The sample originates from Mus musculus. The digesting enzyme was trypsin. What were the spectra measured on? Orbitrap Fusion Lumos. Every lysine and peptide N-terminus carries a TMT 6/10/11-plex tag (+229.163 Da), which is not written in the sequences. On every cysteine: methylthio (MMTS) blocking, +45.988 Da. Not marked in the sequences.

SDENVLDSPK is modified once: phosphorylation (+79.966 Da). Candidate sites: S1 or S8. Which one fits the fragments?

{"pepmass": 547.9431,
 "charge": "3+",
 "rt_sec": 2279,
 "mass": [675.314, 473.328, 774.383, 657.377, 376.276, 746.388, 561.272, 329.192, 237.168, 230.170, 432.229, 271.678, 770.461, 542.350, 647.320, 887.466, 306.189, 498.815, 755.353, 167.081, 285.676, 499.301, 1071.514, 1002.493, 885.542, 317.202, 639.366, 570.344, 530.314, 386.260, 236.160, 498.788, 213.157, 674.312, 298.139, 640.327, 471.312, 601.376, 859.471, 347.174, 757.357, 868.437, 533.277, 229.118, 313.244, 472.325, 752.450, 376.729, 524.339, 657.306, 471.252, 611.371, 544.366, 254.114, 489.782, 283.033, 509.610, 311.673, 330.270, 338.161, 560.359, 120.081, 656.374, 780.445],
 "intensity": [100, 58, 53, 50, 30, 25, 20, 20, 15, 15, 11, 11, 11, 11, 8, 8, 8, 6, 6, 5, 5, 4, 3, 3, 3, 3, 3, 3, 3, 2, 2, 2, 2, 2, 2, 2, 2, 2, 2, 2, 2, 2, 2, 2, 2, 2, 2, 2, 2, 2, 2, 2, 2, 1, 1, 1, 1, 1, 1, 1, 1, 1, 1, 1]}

Ion evidence (b3 at 561.272, b4 at 675.314 and b5 at 774.383) fits S8, not S1. The modification is on S8: SDENVLDS(ph)PK.

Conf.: 99%
Marked peaks:
* 213.157 = int. VL
* 229.118 = int. LD
* 230.170 = whole tag
* 237.168 = y2(2+)
* 271.678 = y3-H3PO4(2+)
* 283.033 = int. DS(ph)
* 317.202 = b1
* 329.192 = y4-H3PO4(2+)
* 376.276 = y1
* 432.229 = b2
* 473.328 = y2
* 533.277 = a3
* 542.350 = y3-H3PO4
* 561.272 = b3
* 640.327 = y3
* 647.320 = a4
* 657.306 = b4-H2O
* 657.377 = y4-H3PO4
* 675.314 = b4
* 746.388 = a5
* 755.353 = y4
* 757.357 = b5-NH3
* 770.461 = y5-H3PO4
* 774.383 = b5
* 859.471 = a6
* 868.437 = y5
* 887.466 = b6
* 1002.493 = b7
* 1071.514 = b8-H3PO4